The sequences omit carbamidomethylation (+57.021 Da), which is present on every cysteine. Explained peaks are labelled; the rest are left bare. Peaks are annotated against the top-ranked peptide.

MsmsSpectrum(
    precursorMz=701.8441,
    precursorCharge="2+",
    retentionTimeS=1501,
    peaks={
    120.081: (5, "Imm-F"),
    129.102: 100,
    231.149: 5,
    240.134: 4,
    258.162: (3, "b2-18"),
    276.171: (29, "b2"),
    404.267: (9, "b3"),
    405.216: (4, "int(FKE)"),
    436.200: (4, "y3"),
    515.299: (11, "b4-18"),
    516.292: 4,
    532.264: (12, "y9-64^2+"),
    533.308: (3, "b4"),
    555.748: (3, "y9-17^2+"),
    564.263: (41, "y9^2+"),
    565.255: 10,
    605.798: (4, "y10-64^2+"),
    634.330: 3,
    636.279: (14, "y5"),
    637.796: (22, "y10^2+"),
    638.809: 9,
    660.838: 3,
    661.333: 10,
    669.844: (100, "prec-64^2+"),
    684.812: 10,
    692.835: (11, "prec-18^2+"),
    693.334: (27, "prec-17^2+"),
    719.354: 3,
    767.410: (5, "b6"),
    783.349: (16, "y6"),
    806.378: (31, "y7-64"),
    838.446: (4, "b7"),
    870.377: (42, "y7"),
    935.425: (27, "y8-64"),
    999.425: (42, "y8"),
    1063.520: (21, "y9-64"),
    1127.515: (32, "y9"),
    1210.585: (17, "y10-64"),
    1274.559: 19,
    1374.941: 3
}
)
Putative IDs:
* KFKESFAEM(ox)NR - 0.99
Mods: oxidation on M9
Precursor mass error: +1.8 ppm
Source protein: Cytochrome c oxidase subunit 4 isoform 1, mitochondrial (COX4I1, P13073)
Residues: 85-95
Species: Homo sapiens

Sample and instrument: The biological source of the sample is Homo sapiens. The sample: strain: HCC1143; material: cells; extract: HLA class I bound peptides (immunoprecipitation); method: Q Exactive. Fragmentation mode: HCD.